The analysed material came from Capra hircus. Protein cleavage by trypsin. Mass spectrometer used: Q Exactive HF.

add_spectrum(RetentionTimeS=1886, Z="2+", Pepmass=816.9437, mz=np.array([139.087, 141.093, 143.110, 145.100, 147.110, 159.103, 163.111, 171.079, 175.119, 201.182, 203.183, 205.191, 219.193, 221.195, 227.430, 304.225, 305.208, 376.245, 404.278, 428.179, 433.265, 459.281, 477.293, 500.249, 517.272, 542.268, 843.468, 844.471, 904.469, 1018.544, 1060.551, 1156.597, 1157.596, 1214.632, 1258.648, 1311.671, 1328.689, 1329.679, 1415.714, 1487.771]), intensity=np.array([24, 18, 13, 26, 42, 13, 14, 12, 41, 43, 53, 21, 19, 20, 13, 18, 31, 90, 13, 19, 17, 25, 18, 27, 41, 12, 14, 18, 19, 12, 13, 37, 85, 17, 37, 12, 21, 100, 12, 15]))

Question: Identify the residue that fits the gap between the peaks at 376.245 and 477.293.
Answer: The spacing of 101.048 matches threonine (T), whose residue mass is 101.048.

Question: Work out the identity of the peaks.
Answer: {"y(1)": 175.119, "y(5)": 517.272, "y(8)": 843.468, "y(11)": 1156.597, "b(1)": 376.245, "b(2)": 477.293, "b(6)": 904.469, "y(5)-NH3": 500.249, "b(2)-H2O": 459.281, "int. PSEN": 428.179}

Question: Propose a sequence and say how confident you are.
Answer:
- (+304.21)-ATPSENLVPSSAR - confident

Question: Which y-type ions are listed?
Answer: y1, y5, y8 and y11.

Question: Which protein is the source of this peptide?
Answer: Cleavage and polyadenylation specificity factor subunit 7 (CPSF7, A0A452ELZ0), residues 202 to 214.

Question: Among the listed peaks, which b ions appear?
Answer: b1, b2 and b6.

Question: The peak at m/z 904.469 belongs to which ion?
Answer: What appears at m/z 904.469 is b(6), namely the first 6 residues (ATPSEN), charge 1+.